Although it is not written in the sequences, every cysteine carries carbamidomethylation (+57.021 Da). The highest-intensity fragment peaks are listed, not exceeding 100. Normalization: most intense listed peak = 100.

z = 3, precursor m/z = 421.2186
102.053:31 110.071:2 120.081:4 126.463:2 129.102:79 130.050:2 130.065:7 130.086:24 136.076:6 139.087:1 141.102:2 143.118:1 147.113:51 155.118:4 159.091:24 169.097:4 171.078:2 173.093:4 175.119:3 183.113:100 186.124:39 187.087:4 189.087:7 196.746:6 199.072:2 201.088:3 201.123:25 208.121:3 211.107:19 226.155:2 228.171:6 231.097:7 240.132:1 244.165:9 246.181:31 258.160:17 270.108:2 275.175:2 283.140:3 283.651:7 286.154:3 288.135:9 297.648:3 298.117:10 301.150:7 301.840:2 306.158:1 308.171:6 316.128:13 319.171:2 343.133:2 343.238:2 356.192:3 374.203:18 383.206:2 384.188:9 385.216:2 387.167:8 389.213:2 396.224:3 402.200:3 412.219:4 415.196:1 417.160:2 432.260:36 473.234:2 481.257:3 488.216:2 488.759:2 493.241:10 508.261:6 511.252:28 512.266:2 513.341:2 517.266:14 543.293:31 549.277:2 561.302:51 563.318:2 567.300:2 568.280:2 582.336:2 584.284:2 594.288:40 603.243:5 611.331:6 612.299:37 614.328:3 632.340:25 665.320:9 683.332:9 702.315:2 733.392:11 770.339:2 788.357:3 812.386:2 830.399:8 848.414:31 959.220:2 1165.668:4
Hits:
1. EVGKDTAEWVK: 0.99
Chemical formula: C56H88N14O19
Calculated monoisotopic mass: 1260.6350 Da
Precursor mass error: -0.8 ppm
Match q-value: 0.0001
Protein match: ABM domain-containing protein (SMACR_08212, A0A8S8ZF44)
Position in protein: 21-31
Neutral mass: 1260.634 Da
Order not fixed by the main ion series: E1-V2
Explained peaks:
ion	m/z
y1	147.113
y2	246.181
y3	432.260
y4	561.302
y5	632.340
y6	733.392
y7	848.414
y8++	488.759
y9++	517.266
y1-H2O	129.102
y1-NH3	130.086
y2-H2O	228.171
y3-NH3++	208.121
y4-H2O	543.293
y5-H2O	614.328
y9-H2O++	508.261
b2-H2O	211.107
b4-H2O	396.224
b5-H2O	511.252
b6-H2O	612.299
b7-H2O	683.332
b8-H2O	812.386
a1	102.053
a2	201.123
int(TA)	173.093
int(GK)	186.124
int(AE)	201.088
int(WV-CO)	258.160
int(WV)	286.154
int(EW-CO)	288.135
int(EW-H2O)	298.117
int(GKD)	301.150
int(EW)	316.128
int(AEW)	387.167
int(GKDT)	402.200
int(EWV)	415.196
int(DTAE)	417.160
int(TAEW)	488.216
imm. W	159.091

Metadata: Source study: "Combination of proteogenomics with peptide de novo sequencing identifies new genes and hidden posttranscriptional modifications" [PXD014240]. Sample origin: Sordaria macrospora. The sample: strain: R19027 (wild type); genotype: wild type; genome: PRJNA391581; material: mycelium; time: 7 days; medium: BMM liquid medium; method: trypsin digestion, pH 8. The peptides come from proteins digested with trypsin.